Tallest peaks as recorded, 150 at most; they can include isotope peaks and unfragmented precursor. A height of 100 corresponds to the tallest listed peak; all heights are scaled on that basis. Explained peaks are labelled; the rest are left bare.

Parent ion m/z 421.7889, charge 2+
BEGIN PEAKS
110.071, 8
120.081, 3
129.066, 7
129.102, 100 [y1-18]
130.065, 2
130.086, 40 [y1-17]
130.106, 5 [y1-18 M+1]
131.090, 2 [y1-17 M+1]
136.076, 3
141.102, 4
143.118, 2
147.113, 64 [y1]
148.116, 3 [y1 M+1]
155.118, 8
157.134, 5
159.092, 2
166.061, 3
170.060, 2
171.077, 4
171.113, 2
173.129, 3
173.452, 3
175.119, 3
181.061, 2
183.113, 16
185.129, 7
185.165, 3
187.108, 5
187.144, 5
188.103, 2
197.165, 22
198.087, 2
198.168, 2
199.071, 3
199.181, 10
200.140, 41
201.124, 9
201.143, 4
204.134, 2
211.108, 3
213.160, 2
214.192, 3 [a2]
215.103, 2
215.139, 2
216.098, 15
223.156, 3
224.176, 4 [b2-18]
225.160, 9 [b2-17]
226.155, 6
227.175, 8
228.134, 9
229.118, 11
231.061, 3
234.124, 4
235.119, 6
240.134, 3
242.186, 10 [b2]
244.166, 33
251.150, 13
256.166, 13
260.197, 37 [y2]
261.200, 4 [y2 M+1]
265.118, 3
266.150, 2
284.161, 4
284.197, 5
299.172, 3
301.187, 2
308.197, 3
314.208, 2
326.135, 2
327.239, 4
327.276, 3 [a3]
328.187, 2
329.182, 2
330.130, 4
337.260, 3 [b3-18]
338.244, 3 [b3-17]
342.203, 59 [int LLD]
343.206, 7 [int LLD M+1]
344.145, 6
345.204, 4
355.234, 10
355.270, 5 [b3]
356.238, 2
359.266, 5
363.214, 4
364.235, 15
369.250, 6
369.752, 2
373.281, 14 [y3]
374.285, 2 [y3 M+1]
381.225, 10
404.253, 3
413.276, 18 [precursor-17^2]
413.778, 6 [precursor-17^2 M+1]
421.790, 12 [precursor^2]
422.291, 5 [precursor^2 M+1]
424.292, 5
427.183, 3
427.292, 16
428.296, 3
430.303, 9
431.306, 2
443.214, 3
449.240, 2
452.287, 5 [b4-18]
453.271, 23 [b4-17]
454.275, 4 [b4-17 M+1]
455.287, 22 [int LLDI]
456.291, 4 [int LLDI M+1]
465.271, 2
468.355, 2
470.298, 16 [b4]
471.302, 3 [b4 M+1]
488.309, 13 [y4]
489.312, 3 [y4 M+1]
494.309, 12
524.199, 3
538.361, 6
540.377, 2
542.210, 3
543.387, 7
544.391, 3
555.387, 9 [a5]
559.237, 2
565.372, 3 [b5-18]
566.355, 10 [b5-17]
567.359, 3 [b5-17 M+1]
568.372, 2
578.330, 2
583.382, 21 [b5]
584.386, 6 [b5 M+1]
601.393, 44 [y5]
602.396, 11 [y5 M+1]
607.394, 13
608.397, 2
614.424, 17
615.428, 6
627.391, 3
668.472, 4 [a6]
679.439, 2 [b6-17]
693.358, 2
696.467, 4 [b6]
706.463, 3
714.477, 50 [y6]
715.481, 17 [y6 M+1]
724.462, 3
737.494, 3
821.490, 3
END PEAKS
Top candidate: KLLDIIK, probability 85%; or KLIDILK, probability 5%; or KLLDLLK, probability 5%
Leucine and isoleucine cannot be told apart here.
Modifications: none | Molecular formula: C40H75N9O10 | Monoisotopic mass: 841.5637 Da | Precursor mass error: -0.5 ppm | Matched intensity: 54% | Cleavages seen: 6 of 6

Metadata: The study covers Sulfurospirillum multivorans and Sulfurospirillum cavolei NBRC 109482. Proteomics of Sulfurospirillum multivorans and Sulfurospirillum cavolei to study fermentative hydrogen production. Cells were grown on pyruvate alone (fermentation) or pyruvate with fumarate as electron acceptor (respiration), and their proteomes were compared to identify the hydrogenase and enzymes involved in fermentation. The sample: material: cells; extract: crude extract, short SDS gel cleanup. Digested with trypsin. Fragmentation was carried out by HCD, with Orbitrap Fusion as the instrument.